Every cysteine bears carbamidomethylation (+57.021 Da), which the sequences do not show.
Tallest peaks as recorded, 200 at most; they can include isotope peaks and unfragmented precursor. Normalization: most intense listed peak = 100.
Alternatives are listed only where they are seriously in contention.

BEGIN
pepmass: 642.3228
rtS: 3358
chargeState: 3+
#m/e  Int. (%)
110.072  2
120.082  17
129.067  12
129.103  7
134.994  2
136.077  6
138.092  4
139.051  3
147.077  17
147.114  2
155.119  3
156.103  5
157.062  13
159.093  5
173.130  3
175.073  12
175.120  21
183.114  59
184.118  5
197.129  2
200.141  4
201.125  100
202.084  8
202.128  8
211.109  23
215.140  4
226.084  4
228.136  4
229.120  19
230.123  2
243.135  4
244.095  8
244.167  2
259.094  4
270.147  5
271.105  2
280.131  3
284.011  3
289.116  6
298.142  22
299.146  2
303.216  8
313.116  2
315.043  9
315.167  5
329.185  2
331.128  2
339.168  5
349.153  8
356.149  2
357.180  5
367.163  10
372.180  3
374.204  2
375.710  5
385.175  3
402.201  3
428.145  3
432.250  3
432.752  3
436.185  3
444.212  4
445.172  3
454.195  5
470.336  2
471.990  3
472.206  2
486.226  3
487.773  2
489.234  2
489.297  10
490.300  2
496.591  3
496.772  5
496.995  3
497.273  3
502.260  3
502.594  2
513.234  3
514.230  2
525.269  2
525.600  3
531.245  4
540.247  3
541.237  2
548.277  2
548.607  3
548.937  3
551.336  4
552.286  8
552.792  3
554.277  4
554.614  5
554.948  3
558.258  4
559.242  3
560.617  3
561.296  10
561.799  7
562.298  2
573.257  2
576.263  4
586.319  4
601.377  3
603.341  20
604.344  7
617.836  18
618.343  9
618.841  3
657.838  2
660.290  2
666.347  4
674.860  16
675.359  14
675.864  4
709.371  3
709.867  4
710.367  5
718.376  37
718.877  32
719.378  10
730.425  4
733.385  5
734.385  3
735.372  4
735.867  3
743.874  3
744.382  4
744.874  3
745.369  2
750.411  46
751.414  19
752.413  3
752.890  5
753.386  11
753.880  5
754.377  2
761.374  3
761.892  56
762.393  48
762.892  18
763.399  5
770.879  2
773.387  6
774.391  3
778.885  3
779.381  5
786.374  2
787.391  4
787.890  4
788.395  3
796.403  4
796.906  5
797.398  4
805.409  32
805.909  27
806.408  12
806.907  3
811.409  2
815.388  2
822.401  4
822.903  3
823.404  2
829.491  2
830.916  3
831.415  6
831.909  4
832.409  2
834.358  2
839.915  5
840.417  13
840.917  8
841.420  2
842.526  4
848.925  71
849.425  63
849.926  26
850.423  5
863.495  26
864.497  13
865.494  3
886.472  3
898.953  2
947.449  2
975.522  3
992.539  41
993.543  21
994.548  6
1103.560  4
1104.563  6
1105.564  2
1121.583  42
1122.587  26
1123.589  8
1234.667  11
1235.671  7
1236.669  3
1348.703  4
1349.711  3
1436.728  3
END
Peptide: EVSSSSNLEEIFNWKR (0.99)
Modifications: none
Theoretical neutral mass: 1923.9327 Da
Explained intensity: 77%
Backbone bonds with an ion: 14 of 15
Protein: Protein ABHD15 (ABHD15, Q6UXT9)
Stretches of unproven order: E1-V2
Annotated peaks: 120.082 -> immonium F | 147.077 -> internal SS-CO | 157.062 -> internal SS-H2O | 159.093 -> immonium W | 175.073 -> internal SS | 175.120 -> y1 | 200.141 -> internal NL-CO | 201.125 -> a2 | 202.084 -> internal SN | 202.128 -> a2 M+1 | 211.109 -> b2-H2O | 215.140 -> internal LE-CO | 228.136 -> internal NL | 229.120 -> b2 | 230.123 -> b2 M+1 | 243.135 -> internal LE | 259.094 -> internal EE | 271.105 -> internal SSN-H2O | 289.116 -> internal SSN | 298.142 -> b3-H2O | 299.146 -> b3-H2O M+1 | 303.216 -> y2 | 315.167 -> internal SNL | 339.168 -> internal NLE-H2O | 357.180 -> internal NLE | 372.180 -> internal LEE | 375.710 -> y5^2 | 385.175 -> b4-H2O | 402.201 -> internal SSNL | 432.250 -> y6^2 | 432.752 -> y6^2 M+1 | 444.212 -> internal SNLE | 472.206 -> b5-H2O | 486.226 -> internal NLEE | 487.773 -> y7-H2O^2 | 489.297 -> y3 | 490.300 -> y3 M+1 | 496.772 -> y7^2 | 497.273 -> y7^2 M+1 | 552.286 -> y8-H2O^2 | 552.792 -> y8-H2O^2 M+1 | 559.242 -> b6-H2O | 561.296 -> y8^2 | 561.799 -> y8^2 M+1 | 562.298 -> y8^2 M+2 | 586.319 -> y4-NH3 | 603.341 -> y4 | 604.344 -> y4 M+1 | 617.836 -> y9^2 | 618.343 -> y9^2 M+1 | 618.841 -> y9^2 M+2 | 666.347 -> y10-NH3^2 | 674.860 -> y10^2 | 675.359 -> y10^2 M+1 | 675.864 -> y10^2 M+2 | 709.371 -> y11-H2O^2 | 709.867 -> y11-NH3^2 | 710.367 -> y11-NH3^2 M+1 | 718.376 -> y11^2 | 718.877 -> y11^2 M+1 | 719.378 -> y11^2 M+2 | 733.385 -> y5-NH3 | 734.385 -> y5-NH3 M+1 | 750.411 -> y5 | 751.414 -> y5 M+1 | 752.413 -> y5 M+2 | 752.890 -> y12-H2O^2 | 753.386 -> y12-NH3^2 | 761.892 -> y12^2 | 762.393 -> y12^2 M+1 | 762.892 -> y12^2 M+2 | 763.399 -> y12^2 M+3 | 786.374 -> b8-H2O | 796.403 -> y13-H2O^2 | 796.906 -> y13-H2O^2 M+1 | 805.409 -> y13^2 | 805.909 -> y13^2 M+1 | 806.408 -> y13^2 M+2 | 806.907 -> y13^2 M+3 | 839.915 -> y14-H2O^2 | 840.417 -> y14-NH3^2 | 840.917 -> y14-NH3^2 M+1 | 841.420 -> y14-NH3^2 M+2 | 848.925 -> y14^2 | 849.425 -> y14^2 M+1 | 849.926 -> y14^2 M+2 | 850.423 -> y14^2 M+3 | 863.495 -> y6 | 864.497 -> y6 M+1 | 865.494 -> y6 M+2 | 992.539 -> y7 | 993.543 -> y7 M+1 | 994.548 -> y7 M+2 | 1104.563 -> y8-NH3 | 1105.564 -> y8-NH3 M+1 | 1121.583 -> y8 | 1122.587 -> y8 M+1 | 1123.589 -> y8 M+2 | 1234.667 -> y9 | 1235.671 -> y9 M+1 | 1236.669 -> y9 M+2 | 1348.703 -> y10 | 1349.711 -> y10 M+1

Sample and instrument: The sample derives from Homo sapiens. Proteins were subjected to digestion with trypsin. The fragmentation method was HCD.